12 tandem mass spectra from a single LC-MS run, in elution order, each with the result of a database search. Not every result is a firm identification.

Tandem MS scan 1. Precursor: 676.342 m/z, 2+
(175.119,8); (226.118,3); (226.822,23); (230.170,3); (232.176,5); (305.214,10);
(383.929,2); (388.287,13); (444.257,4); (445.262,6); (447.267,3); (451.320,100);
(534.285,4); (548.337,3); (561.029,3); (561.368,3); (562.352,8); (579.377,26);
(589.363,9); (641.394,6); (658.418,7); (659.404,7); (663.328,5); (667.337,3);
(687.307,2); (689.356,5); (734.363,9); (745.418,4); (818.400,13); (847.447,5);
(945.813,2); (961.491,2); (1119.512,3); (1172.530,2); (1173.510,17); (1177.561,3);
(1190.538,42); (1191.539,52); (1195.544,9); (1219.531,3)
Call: (+304.21)-NDEALNSQ(+0.98)R
Chance of being right: 85%
Modifications: a TMTpro tag on the N-terminus and deamidation on Q8
Explained intensity: 15%
Order not fixed by the main ion series: N1-D2, S7-Q8
Matched peaks:
mz,ion
175.119,y1
689.356,y6
818.400,y7
534.285,b2
663.328,b3
734.363,b4
847.447,b5
961.491,b6
1177.561,b8
667.337,precursor-H2O²⁺
305.214,whole tag

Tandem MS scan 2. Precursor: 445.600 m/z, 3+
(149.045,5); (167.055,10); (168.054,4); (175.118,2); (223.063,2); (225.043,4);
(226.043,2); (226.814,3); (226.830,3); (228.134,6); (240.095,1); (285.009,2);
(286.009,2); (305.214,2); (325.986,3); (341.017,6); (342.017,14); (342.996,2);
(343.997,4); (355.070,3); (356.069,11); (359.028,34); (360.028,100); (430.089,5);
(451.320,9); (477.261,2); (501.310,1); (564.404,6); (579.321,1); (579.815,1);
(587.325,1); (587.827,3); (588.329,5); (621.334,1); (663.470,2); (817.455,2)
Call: (+304.21)-GRPVFQ(+0.98)AVR
Chance of being right: 55%
Matched peaks:
mz,ion
175.118,y1
621.334,y5
817.455,y7
501.310,b2-NH3
305.214,whole tag

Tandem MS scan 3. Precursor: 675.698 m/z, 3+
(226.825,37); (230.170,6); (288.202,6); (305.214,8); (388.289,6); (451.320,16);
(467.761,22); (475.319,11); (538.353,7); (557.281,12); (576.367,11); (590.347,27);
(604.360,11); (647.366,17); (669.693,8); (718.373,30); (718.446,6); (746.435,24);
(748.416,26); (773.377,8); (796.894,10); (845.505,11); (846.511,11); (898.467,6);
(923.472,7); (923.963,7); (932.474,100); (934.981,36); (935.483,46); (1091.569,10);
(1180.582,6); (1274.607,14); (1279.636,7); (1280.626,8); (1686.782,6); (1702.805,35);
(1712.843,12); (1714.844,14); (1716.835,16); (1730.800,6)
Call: unidentified

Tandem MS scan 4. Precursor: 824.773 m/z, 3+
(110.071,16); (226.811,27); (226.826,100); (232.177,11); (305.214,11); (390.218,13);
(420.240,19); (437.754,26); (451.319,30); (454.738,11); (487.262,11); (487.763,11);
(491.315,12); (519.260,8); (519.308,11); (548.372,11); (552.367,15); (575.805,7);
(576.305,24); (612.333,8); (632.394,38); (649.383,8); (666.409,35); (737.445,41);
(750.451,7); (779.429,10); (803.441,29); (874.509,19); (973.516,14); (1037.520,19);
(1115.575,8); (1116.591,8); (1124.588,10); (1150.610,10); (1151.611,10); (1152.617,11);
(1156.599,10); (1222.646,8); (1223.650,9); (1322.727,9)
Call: (+304.21)-DVLM(+15.99)EEIVANYHANTK(+304.21) via the M+1 peak
Chance of being right: 90%
Modifications: a TMTpro tag on the N-terminus, oxidation on M4 and a TMTpro tag on K16
Explained intensity: 56%
Order not fixed by the main ion series: I7-V8, N10-Y11
Matched peaks:
mz,ion
451.319,y1
552.367,y2
666.409,y3
737.445,y4
874.509,y5
437.754,y5²⁺
1151.611,y7
576.305,y7²⁺
1222.646,y8
420.240,b1
519.308,b2
632.394,b3
779.429,b4
1037.520,b6
649.383,y3-NH3
973.516,b6-CH4SO
491.315,a2
110.071,imm H
305.214,whole tag
1152.617,y7 13C
1223.650,y8 13C

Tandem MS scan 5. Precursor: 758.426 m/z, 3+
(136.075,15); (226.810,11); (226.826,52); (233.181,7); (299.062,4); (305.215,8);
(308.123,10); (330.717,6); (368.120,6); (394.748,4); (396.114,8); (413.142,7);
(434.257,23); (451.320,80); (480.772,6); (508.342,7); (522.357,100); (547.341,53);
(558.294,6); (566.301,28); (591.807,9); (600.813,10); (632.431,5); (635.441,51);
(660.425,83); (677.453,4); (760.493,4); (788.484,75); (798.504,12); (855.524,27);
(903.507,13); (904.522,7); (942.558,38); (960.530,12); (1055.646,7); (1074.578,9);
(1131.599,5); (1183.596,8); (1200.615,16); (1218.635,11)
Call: (+304.21)-EIIQN(+0.98)GNGSISGYLAK(+304.21)
Chance of being right: 99%
Modifications: a TMTpro tag on the N-terminus, deamidation on N5 and a TMTpro tag on K16
Explained intensity: 77%
Order not fixed by the main ion series: none
Matched peaks:
mz,ion
451.320,y1
522.357,y2
635.441,y3
798.504,y4
855.524,y5
942.558,y6
1055.646,y7
434.257,b1
547.341,b2
660.425,b3
788.484,b4
903.507,b5
960.530,b6
1074.578,b7
1131.599,b8
1218.635,b9
1200.615,b9-H2O
632.431,a3
760.493,a4
308.123,int(SGY)
136.075,imm Y
305.215,whole tag

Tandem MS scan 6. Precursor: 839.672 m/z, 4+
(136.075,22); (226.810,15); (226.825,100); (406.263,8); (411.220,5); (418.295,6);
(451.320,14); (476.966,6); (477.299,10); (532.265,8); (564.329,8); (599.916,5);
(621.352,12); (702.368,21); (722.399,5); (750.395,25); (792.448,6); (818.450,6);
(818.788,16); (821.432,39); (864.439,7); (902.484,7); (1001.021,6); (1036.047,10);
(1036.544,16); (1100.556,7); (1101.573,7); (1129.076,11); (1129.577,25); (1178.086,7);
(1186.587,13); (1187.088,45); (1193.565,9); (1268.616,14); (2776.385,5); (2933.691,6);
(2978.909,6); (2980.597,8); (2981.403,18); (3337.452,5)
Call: (+304.21)-TASGEAYN(+0.98)GEATIRPGWGTTQSLGLGWNR
Chance of being right: 75%
Also possible: (+304.21)-TASGEAYNGEATIRPGWGTTQ(+0.98)SLGLGWNR, probability 10%
Matched peaks (first sequence):
mz,ion
532.265,y4
702.368,y6
902.484,y8
1036.047,y19²⁺
1100.556,y20²⁺
1129.076,y21²⁺
1186.587,y22²⁺
406.263,b1
477.299,b2
564.329,b3
621.352,b4
750.395,b5
821.432,b6
1178.086,y22-NH3²⁺
722.399,a5
136.075,imm Y
1036.544,y19²⁺ 13C
1129.577,y21²⁺ 13C

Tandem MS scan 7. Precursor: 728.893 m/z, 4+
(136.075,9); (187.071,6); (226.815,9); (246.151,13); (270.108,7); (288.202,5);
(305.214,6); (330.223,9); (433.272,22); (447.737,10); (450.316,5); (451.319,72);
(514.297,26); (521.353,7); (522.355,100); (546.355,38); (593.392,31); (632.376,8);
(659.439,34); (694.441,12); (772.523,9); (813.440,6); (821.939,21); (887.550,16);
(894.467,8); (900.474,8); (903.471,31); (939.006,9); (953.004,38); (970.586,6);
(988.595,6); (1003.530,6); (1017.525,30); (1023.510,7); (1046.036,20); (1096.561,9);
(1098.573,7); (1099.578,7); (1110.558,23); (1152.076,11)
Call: (+304.21)-QILLDTYYGREFTEGEVAAK(+304.21) via the M+1 peak
Chance of being right: 90%
Modifications: a TMTpro tag on the N-terminus and a TMTpro tag on K20
Explained intensity: 66%
Order not fixed by the main ion series: Y7-T13
Matched peaks:
mz,ion
451.319,y1
522.355,y2
593.392,y3
433.272,b1
546.355,b2
659.439,b3
772.523,b4
887.550,b5
988.595,b6
953.004,b13²⁺
1017.525,b14²⁺
1046.036,b15²⁺
1110.558,b16²⁺
970.586,b6-H2O
187.071,int(EG)
136.075,imm Y
305.214,whole tag

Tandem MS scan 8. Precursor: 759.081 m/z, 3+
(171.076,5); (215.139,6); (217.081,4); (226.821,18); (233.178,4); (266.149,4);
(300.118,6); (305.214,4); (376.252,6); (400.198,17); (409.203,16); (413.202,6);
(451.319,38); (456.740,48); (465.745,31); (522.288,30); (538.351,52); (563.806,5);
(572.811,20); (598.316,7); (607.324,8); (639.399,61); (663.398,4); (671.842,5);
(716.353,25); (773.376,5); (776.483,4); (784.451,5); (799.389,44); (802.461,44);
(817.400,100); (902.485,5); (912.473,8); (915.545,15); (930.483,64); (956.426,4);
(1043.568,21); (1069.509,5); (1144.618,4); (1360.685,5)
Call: (+304.21)-AGN(-17.03)GETILTSELYTSK(+304.21)
Chance of being right: 70%
Matched peaks:
mz,ion
451.319,y1
538.351,y2
639.399,y3
802.461,y4
915.545,y5
376.252,b1
716.353,b5
817.400,b6
930.483,b7
1043.568,b8
1144.618,b9
1360.685,b11
784.451,y4-H2O
799.389,b6-H2O
912.473,b7-H2O
902.485,a7
215.139,int(TI)
217.081,int(SE)
305.214,whole tag

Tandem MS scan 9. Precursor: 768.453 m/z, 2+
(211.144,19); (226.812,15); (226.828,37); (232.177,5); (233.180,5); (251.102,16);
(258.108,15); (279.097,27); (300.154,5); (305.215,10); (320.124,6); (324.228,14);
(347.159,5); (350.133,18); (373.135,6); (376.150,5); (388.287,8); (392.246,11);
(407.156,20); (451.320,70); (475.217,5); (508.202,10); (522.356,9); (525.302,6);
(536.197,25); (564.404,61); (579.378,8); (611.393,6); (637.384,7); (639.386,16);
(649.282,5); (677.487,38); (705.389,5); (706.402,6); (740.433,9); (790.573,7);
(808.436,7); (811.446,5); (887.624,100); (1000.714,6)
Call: DYAGEIPLILK(+304.21)
Chance of being right: 99%
Modifications: a TMTpro tag on K11
Explained intensity: 71%
Order not fixed by the main ion series: D1-Y2
Matched peaks:
mz,ion
451.320,y1
564.404,y2
677.487,y3
790.573,y4
887.624,y5
1000.714,y6
279.097,b2
350.133,b3
407.156,b4
536.197,b5
649.282,b6
251.102,a2
508.202,a5
211.144,int(IP)
258.108,int(AGE)
300.154,int(GEI)
324.228,int(IPL)
305.215,whole tag

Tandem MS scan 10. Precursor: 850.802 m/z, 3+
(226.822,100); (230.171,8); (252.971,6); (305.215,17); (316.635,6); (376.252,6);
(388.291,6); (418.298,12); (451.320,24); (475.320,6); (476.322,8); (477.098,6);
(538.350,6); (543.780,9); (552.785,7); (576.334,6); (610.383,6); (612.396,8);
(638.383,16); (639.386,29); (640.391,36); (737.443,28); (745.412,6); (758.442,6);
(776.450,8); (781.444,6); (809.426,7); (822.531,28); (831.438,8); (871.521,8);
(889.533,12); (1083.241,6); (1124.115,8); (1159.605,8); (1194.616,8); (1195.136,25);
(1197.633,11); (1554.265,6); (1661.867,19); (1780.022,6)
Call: (+304.21)-AEALSLPVATVDENYLSK(+304.21) plus a sodium ion in place of a proton (+21.982 Da), site not determined
Chance of being right: 40%
Matched peaks:
mz,ion
451.320,y1
538.350,y2
1661.867,y12
831.438,y12²⁺
376.252,b1
576.334,b3
776.450,b5
889.533,b6
758.442,b5-H2O
871.521,b6-H2O
305.215,whole tag

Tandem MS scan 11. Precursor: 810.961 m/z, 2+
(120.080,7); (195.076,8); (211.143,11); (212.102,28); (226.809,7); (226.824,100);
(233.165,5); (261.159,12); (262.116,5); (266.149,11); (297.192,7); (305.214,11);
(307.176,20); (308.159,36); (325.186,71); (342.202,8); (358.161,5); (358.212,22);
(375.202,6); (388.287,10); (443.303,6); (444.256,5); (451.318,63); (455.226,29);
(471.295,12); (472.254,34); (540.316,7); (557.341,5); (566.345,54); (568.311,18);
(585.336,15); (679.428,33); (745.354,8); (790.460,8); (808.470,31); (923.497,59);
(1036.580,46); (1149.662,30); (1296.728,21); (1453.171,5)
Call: NPLFLLDEIDK(+304.21)
Chance of being right: 99%
Modifications: a TMTpro tag on K11
Explained intensity: 81%
Order not fixed by the main ion series: N1-P2
Matched peaks:
mz,ion
451.318,y1
566.345,y2
679.428,y3
808.470,y4
923.497,y5
1036.580,y6
1149.662,y7
1296.728,y8
212.102,b2
325.186,b3
472.254,b4
585.336,b5
790.460,y4-H2O
195.076,b2-NH3
307.176,b3-H2O
308.159,b3-NH3
455.226,b4-NH3
568.311,b5-NH3
297.192,a3
444.256,a4
557.341,a5
211.143,int(PL)
233.165,int(LF-CO)
261.159,int(LF)
342.202,int(LLD)
358.161,int(LDE)
358.212,int(PLF)
471.295,int(PLFL)
120.080,imm F
305.214,whole tag

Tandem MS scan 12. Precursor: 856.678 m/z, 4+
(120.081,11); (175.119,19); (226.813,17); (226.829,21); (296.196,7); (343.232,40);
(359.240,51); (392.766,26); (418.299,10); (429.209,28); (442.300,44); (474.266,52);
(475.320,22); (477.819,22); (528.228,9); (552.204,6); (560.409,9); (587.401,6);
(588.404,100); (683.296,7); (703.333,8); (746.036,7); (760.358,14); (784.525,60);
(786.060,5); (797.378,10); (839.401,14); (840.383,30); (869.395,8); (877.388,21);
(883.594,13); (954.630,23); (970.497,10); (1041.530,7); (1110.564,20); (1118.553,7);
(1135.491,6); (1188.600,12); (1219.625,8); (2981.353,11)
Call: (+304.21)-LGIPVVAIADTNSDPESVDFAIPGNDDAIR + a calcium ion in place of two protons (+37.947 Da) (site open)
Chance of being right: 90%
Matched peaks:
mz,ion
175.119,y1
359.240,y3
474.266,y4
703.333,y6
760.358,y7
429.209,y8²⁺
970.497,y9
1041.530,y10
1188.600,y11
877.388,y16²⁺
418.299,b1
475.320,b2
588.404,b3
784.525,b5
883.594,b6
954.630,b7
839.401,y8-H2O
840.383,y8-NH3
560.409,a3
296.196,int(PVV)
120.081,imm F

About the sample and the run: Protease used: trypsin. The measurements were made on Orbitrap Fusion Lumos.